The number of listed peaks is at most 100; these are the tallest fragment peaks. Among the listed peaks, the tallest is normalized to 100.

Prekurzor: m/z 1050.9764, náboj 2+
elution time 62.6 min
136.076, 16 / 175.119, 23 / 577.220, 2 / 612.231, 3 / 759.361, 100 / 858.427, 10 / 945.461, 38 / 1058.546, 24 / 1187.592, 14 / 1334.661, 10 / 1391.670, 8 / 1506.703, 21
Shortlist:
#1 SGYTGEDGFEISVPSAEAER, 0.90
Modified residues: none
Calculated monoisotopic mass: 2099.9284 Da
Precursor mass error: +4.7 ppm
Share of listed intensity explained: 99%
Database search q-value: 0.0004
Order not fixed by the main ion series: S1-E6, P14-E19
Ion assignments:
175.119 → y1
759.361 → y7
858.427 → y8
945.461 → y9
1058.546 → y10
1187.592 → y11
1334.661 → y12
1391.670 → y13
1506.703 → y14
577.220 → b6-18
136.076 → imm. Y

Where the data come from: Recorded for this sample: organism: Homo sapiens (ancient); material: dental calculus; extract: demineralized, SP3 protein extraction. Proteins were proteolysed with trypsin. Instrument | Q Exactive.